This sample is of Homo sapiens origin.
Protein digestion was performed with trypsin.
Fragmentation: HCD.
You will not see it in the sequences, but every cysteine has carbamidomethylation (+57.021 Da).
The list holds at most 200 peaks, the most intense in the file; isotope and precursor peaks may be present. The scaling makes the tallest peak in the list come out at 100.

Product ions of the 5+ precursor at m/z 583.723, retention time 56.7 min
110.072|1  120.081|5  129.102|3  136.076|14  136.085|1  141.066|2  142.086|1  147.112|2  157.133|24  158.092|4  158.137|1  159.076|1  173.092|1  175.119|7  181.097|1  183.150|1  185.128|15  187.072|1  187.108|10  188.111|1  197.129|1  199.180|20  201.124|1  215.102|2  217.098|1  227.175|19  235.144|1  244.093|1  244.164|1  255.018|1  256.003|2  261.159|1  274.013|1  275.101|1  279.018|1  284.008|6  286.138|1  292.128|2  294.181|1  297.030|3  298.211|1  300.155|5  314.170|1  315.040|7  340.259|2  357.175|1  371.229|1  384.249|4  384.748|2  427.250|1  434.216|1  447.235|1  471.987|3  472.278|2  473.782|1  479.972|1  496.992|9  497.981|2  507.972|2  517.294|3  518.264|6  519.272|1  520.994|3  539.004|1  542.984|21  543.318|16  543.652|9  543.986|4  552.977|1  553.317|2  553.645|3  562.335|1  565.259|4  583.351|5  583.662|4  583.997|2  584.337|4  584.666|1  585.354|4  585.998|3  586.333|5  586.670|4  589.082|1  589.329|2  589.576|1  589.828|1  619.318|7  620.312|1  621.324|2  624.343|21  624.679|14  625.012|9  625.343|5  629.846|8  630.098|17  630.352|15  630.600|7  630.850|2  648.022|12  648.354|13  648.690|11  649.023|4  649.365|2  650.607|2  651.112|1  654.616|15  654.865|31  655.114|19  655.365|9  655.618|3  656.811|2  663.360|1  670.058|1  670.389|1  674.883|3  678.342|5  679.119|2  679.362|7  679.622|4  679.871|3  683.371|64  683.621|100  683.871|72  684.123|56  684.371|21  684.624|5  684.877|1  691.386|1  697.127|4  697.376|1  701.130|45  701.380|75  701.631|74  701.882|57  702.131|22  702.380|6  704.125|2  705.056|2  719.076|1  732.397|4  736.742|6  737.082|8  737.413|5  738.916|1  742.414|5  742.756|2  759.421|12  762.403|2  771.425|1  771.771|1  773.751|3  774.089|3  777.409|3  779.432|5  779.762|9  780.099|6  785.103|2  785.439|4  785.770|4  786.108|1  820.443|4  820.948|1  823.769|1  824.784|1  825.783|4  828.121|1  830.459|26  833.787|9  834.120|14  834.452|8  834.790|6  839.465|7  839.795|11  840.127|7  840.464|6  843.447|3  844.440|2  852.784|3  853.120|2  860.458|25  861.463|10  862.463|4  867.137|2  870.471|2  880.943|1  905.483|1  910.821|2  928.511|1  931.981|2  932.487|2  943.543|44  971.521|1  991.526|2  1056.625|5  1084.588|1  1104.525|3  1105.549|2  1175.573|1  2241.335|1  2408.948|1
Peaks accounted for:
imm. Y: 136.076
a2: 157.133
y1-NH3: 158.092
a2 isotope: 158.137
y1: 175.119
b2: 185.128
int. ADV: 286.138
b3: 300.155
int. AEL: 314.170
int. LDQ: 357.175
y4: 447.235
y5: 518.264
y5 isotope: 519.272
y14+++: 542.984
y14+++ isotope: 543.318
y14+++ 2nd isotope: 543.652
y14+++ 3rd isotope: 543.986
y15+++: 585.998
y15+++ isotope: 586.333
y15+++ 2nd isotope: 586.670
y6: 619.318
b12++: 701.380
b12++ isotope: 701.882
b12++ 2nd isotope: 702.380
y7: 732.397
y19+++: 742.414
y19+++ isotope: 742.756
b13++: 779.432
y20+++: 785.103
y20+++ isotope: 785.439
y20+++ 2nd isotope: 785.770
y20+++ 3rd isotope: 786.108
y21+++: 839.465
y21+++ isotope: 839.795
y21+++ 2nd isotope: 840.127
y21+++ 3rd isotope: 840.464
y8-NH3: 843.447
y8: 860.458
y8 isotope: 861.463
y8 2nd isotope: 862.463
b15-NH3++: 905.483
y23+++: 910.821
Putative IDs:
  LADVYQAELRELRLRLDQLTANSAR (0.99)
Formula: C125H212N40O40 | Bonds covered: 15 of 24 | From protein: Glial fibrillary acidic protein (GFAP, P14136) | Position in protein: 112-136 | Precursor neutral mass: 2913.579 Da | Residues whose order the peaks leave open: L1-A2, A7-R10, L14-D17, N22-A24